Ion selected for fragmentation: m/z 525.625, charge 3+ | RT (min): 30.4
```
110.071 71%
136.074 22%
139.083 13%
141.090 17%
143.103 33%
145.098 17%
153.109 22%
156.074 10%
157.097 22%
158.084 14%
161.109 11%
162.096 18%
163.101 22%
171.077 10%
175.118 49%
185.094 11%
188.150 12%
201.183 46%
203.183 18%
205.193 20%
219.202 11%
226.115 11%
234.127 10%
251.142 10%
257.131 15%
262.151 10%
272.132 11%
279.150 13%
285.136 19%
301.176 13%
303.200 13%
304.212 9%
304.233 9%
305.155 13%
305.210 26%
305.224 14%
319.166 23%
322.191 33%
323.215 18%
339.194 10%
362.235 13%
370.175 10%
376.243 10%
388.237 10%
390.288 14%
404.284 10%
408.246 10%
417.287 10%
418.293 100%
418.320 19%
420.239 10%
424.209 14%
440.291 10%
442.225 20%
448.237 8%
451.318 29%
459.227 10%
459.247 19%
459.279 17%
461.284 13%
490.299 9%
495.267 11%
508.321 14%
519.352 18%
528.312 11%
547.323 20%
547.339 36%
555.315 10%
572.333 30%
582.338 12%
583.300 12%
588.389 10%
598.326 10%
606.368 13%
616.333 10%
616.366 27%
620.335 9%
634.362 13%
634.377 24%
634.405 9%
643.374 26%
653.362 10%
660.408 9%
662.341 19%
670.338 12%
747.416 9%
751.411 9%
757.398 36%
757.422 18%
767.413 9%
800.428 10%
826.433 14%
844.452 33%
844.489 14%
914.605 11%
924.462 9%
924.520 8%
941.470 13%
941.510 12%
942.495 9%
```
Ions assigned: 110.07 -> immonium H, 175.12 -> y1, 305.16 -> y2-NH3, 322.19 -> y2, 370.18 -> internal-PSNA, 418.29 -> b1, 442.23 -> y3-NH3, 459.25 -> y3, 519.35 -> a2, 547.34 -> b2, 555.32 -> y4-NH3, 572.33 -> y4, 606.37 -> a3, 616.37 -> b3-H2O, 634.38 -> b3, 643.37 -> y5, 757.42 -> y6, 826.43 -> y7-H2O, 844.45 -> y7, 924.46 -> y8-NH3, 941.51 -> y8
Peptide: (+304.21)-IESPSNALHFR
Est. probability: 99%
Chemical formula: C63[13C]7H111N20[15N]O20
Theoretical neutral mass: 1573.8519 Da
Intensity explained: 34%
Backbone bonds with an ion: 10 of 10
Protein: Ectonucleoside triphosphate diphosphohydrolase 1 (ENTPD1, A0ABI7WXF9)
Residues: 284-294

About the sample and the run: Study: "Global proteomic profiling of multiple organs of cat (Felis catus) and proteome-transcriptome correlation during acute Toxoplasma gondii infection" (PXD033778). The sample comes from Felis catus. Digestion: trypsin. Tandem mass spectra were obtained on TripleTOF 5600.